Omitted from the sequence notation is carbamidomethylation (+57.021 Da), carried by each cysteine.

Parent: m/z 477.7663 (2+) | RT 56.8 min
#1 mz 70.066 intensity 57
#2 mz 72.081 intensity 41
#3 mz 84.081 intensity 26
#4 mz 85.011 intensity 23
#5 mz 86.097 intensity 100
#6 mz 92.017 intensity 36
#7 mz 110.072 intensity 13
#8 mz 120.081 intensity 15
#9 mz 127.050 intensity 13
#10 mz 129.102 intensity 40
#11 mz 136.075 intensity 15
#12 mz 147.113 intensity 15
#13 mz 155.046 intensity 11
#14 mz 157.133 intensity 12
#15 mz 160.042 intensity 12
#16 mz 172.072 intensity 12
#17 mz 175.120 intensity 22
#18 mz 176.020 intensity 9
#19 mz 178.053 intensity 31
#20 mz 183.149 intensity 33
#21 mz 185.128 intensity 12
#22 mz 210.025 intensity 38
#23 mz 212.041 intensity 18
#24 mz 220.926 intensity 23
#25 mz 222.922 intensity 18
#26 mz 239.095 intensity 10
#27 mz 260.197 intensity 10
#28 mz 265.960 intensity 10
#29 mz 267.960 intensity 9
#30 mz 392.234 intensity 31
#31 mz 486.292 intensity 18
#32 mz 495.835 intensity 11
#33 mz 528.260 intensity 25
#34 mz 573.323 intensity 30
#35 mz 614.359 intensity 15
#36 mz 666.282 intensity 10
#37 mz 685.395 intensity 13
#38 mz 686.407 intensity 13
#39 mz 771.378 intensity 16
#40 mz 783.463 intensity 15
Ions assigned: 147.113 (y(1) +K), 260.197 (y(2) +L), 486.292 (y(4) +PE), 573.323 (y(5) +S), 686.407 (y(6) +I), 783.463 (y(7) +P), 392.234 (y(7)(2+)), 172.072 (b(2) +GN), 129.102 (y(1)-H2O), 155.046 (b(2)-NH3), 70.066 (immonium P), 84.081 (immonium K-NH3), 86.097 (immonium L/I)
Assignment: GNPISPELK
Posterior probability: 99%
Close rivals: nothing close
Molecular formula: C42H71N11O14; Bonds covered: 6 of 8; Protein: Small ribosomal subunit protein mS39 (Ptcd3, A1Z9A8); Measured neutral mass: 953.518 Da; Stretches of unproven order: G1-N2, P6-E7

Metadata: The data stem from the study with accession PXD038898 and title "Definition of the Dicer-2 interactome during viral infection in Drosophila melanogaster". Taxon: Drosophila melanogaster. The sample: material: whole adult flies; extract: anti-GFP immunoprecipitate. The digestion used trypsin. Spectrometer: Q Exactive.